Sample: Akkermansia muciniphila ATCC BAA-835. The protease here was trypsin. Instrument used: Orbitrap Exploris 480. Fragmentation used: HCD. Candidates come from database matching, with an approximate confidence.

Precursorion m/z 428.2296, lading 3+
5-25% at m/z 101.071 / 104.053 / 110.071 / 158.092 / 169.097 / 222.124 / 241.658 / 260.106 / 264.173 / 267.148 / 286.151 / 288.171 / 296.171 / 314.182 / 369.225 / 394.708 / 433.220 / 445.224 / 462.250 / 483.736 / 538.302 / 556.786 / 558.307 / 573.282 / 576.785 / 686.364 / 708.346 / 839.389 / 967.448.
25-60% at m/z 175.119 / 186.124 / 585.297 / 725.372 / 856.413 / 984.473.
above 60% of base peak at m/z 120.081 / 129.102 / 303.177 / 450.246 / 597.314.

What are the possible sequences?
IGKQMQFFGAR, 99%

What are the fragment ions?
y1 (175.119) | y3 (303.177) | y4 (450.246) | y5 (597.314) | y6 (725.372) | y7 (856.413) | y8 (984.473) | y9²⁺ (556.786) | y10²⁺ (585.297) | b5 (558.307) | b6 (686.364) | y1-NH3 (158.092) | y3-NH3 (286.151) | y4-NH3 (433.220) | y6-NH3 (708.346) | y7-NH3 (839.389) | y8-NH3 (967.448) | y10-NH3²⁺ (576.785) | GK internal (186.124) | QM internal (260.106) | GKQ internal (314.182) | GKQM internal (445.224) | Imm-Q (101.071) | Imm-M (104.053) | Imm-F (120.081)

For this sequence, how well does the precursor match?
Calculation gives m/z 428.2290, hence an error of +1.4 ppm.